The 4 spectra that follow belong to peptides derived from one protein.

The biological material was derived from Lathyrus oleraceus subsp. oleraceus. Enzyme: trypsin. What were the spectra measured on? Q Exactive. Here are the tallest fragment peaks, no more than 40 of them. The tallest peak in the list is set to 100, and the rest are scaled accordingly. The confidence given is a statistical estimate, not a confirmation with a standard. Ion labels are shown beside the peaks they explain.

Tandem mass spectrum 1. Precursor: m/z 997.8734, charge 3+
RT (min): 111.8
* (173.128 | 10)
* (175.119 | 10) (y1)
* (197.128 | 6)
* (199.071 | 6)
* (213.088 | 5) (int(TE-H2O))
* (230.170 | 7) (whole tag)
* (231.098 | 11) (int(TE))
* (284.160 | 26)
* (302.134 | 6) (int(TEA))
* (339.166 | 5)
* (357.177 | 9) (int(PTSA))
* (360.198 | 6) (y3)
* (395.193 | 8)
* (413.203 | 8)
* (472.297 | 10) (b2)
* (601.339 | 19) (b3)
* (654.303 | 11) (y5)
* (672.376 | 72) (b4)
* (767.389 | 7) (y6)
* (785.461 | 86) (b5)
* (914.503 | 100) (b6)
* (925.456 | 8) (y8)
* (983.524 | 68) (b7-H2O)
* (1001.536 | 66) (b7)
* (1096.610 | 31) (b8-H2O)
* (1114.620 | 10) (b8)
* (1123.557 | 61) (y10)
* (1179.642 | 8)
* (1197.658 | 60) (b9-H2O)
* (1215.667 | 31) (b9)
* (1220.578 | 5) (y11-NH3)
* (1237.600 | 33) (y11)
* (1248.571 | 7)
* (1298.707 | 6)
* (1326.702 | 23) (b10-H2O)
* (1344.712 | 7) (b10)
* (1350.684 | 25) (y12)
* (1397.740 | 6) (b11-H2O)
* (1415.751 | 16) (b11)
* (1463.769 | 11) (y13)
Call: [TMT6plex]-LEEAIESLTEAIILNPTSAIMYANR
Reliability: confident

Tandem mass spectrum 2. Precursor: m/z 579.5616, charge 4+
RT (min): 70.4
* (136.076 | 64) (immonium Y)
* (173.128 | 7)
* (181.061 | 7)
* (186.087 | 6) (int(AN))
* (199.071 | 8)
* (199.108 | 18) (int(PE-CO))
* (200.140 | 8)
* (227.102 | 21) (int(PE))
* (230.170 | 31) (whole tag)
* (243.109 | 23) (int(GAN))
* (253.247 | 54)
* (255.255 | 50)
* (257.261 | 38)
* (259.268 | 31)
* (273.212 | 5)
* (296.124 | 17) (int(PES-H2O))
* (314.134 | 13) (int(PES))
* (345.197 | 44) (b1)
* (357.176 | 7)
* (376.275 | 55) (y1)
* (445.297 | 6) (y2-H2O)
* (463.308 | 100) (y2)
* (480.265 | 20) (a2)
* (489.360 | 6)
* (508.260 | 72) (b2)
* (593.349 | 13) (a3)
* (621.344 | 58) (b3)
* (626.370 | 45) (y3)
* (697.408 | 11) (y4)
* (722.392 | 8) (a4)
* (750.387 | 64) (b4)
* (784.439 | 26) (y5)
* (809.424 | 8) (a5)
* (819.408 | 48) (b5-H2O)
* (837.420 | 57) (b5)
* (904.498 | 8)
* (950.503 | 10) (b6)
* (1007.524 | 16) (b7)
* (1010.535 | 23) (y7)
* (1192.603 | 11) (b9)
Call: [TMT6plex]-DYLESLGANLPESAYSK[TMT6plex]
Reliability: confident

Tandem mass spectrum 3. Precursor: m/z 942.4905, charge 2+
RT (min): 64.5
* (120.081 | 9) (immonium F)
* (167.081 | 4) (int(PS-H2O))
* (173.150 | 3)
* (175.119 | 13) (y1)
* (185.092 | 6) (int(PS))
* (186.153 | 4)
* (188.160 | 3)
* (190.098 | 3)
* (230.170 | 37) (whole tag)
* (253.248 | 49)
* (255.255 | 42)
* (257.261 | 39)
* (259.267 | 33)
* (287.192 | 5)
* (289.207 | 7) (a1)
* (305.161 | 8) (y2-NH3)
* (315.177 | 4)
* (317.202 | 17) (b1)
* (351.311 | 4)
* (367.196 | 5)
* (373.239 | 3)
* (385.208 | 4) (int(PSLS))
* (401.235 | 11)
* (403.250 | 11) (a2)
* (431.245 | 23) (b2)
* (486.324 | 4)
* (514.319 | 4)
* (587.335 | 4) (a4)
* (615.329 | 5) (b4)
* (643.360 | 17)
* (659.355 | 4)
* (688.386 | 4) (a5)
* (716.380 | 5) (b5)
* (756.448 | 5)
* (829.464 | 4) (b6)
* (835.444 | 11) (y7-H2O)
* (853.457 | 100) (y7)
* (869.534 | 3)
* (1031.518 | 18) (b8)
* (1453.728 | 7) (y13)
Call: [TMT6plex]-SNPSTLSDPSLSFFR
Reliability: confident

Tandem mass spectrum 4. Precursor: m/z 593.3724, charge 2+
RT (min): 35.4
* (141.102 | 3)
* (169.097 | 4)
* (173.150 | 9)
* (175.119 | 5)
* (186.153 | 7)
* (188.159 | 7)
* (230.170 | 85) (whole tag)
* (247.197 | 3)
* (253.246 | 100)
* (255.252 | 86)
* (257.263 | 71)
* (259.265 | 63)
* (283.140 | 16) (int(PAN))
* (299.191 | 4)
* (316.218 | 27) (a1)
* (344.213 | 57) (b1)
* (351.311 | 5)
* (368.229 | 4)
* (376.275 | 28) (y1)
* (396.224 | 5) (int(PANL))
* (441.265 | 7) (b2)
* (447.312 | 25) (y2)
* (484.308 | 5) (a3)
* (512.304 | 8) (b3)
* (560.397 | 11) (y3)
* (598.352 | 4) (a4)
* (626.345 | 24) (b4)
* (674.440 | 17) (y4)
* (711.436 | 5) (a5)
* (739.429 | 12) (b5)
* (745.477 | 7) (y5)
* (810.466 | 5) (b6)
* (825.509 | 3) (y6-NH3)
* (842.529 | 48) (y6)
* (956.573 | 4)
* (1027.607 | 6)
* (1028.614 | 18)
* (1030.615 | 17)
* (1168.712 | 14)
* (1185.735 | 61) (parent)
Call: [TMT6plex]-NPANLAK[TMT6plex]
Reliability: confident

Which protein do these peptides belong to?
STI1 domain-containing protein (KIW84_042089, A0A9D4XES0, Pisum sativum).

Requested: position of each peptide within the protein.
SNPSTLSDPSLSFFR (18-32), DYLESLGANLPESAYSK (33-49), LEEAIESLTEAIILNPTSAIMYANR (130-154), NPANLAK (413-419).

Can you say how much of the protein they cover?
64 out of 441 residues (15%).